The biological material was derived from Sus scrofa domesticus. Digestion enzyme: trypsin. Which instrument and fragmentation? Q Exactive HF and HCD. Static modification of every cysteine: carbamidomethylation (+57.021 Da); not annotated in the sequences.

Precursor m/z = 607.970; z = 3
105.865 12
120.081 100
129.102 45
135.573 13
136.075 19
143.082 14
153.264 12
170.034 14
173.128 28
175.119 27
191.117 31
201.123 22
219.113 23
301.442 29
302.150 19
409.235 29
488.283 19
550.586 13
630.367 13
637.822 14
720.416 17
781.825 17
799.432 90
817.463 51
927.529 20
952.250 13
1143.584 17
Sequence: FATVEMTDKPVDEALR (good, 90%)
Modifications: none | Molecular formula: C79H128N20O27S | Calculated monoisotopic mass: 1820.8978 Da | Backbone bonds with an ion: 6 of 15 | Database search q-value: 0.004 | Neutral mass: 1820.888 Da
Assigned peaks: y(1) at 175.12, y(4) at 488.28, y(7) at 799.43, y(8) at 927.53, y(11)²⁺ at 637.82, b(2) at 219.11, b(3)-H2O at 302.15, a(2) at 191.12, internal TV-CO at 173.13, internal TV at 201.12, Imm-F at 120.08